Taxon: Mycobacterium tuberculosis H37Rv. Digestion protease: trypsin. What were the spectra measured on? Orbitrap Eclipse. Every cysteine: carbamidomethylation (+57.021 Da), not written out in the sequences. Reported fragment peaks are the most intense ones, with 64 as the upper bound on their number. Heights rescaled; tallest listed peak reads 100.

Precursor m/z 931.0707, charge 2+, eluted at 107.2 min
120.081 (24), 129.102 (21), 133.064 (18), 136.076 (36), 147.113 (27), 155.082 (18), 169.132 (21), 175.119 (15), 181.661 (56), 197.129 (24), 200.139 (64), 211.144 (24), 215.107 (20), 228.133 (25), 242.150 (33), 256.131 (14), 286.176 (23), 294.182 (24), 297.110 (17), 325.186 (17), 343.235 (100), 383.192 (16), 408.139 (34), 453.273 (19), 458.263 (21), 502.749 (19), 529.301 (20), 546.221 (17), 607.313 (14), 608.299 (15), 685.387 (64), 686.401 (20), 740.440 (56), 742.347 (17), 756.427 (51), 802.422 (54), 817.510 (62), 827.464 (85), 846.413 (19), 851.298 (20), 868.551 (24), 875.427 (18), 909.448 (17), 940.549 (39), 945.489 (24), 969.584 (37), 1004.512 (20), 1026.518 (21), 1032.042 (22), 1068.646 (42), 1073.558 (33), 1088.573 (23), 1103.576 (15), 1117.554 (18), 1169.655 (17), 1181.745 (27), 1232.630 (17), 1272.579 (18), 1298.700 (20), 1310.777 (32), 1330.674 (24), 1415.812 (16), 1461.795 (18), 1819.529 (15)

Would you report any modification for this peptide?
Nope.

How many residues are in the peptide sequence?
A total of 19 residues.

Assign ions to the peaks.
175.119,y1 +R
740.440,y8
868.551,y9 +K
969.584,y10 +T
1068.646,y11 +V
1181.745,y12 +I
1310.777,y13 +E
817.510,y16(2+) +PLI
228.133,b3 +AGV
325.186,b4 +P
200.139,a3
453.273,internal PLIE

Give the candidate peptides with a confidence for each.
1) AGVPLIEIVTKPIVGAGAR (confidence 0.99)